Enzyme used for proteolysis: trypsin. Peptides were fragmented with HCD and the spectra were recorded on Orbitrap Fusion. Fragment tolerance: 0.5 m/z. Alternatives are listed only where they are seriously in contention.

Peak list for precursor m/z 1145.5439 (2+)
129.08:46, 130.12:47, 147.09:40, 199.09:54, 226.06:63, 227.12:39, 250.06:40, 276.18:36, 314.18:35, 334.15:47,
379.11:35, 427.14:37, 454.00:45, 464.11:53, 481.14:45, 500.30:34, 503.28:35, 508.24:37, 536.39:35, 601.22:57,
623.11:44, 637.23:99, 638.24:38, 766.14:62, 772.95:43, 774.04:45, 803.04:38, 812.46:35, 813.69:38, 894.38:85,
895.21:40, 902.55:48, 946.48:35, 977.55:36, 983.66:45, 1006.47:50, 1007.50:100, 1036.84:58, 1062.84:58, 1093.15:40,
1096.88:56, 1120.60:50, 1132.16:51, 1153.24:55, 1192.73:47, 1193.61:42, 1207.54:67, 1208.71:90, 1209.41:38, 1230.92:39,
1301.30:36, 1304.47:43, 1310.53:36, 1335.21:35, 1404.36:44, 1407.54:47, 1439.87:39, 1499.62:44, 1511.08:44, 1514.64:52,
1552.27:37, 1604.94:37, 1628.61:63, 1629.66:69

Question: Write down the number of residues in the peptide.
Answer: A total of 19 residues.

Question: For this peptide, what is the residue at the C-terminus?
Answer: Lysine, i.e. K.

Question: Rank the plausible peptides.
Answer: IGITNYEEYSLIQETMEEK
ID confidence: secure, 99%

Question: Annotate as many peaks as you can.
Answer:
y8: 1007.50
y5: 637.23
y7: 894.38
y13 isotope: 1629.66
y10: 1207.54
y13: 1628.61
y6: 766.14
y9: 1120.60
y1-H2O: 129.08
b5-H2O: 481.14
y12: 1499.62
y7 isotope: 895.21
y1: 147.09
y5 isotope: 638.24
y2: 276.18
y4: 536.39

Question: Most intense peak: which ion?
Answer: The signal at m/z 1007.50 is annotated y8: the last 8 residues (IQETMEEK), charge 1+.